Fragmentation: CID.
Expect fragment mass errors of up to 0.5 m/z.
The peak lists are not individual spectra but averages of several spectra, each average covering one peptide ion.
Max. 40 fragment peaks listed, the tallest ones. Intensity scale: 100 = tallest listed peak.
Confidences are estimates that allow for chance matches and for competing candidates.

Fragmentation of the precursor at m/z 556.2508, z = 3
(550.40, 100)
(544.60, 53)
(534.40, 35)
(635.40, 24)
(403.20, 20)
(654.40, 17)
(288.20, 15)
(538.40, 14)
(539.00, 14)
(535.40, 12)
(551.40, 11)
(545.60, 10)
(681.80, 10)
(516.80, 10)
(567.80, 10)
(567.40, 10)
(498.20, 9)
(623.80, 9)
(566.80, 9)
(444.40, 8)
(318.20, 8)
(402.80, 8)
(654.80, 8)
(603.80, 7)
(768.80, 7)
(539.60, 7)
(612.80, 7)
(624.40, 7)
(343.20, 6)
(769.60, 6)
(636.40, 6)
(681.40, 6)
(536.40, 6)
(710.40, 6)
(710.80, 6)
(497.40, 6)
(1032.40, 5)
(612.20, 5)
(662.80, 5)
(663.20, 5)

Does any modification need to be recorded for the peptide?
No, none to report.

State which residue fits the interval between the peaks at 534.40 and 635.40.
The observed gap, 101.00, agrees with the residue mass of threonine (T), 101.05.

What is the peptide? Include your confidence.
DNLTTEGDWTMDIR
Reliability: secure

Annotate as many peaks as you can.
{"288.20": "y2", "403.20": "y3", "534.40": "y4", "635.40": "y5", "318.20": "y5^2", "497.40": "y8^2", "612.20": "y10^2", "662.80": "y11^2", "343.20": "b3", "444.40": "b4", "1032.40": "b9", "516.80": "b9^2", "567.40": "b10^2", "710.40": "y12-H2O^2", "623.80": "b11-H2O^2", "681.40": "b12-H2O^2", "550.40": "precursor-H2O^3", "535.40": "y4+i", "636.40": "y5+i"}

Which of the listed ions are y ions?
y2, y3, y4, y5, y8, y10 and y11.

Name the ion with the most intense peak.
The annotation at m/z 550.40 is precursor-H2O^3, which stands for the whole peptide after loss of water.

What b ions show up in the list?
b3, b4, b9 and b10.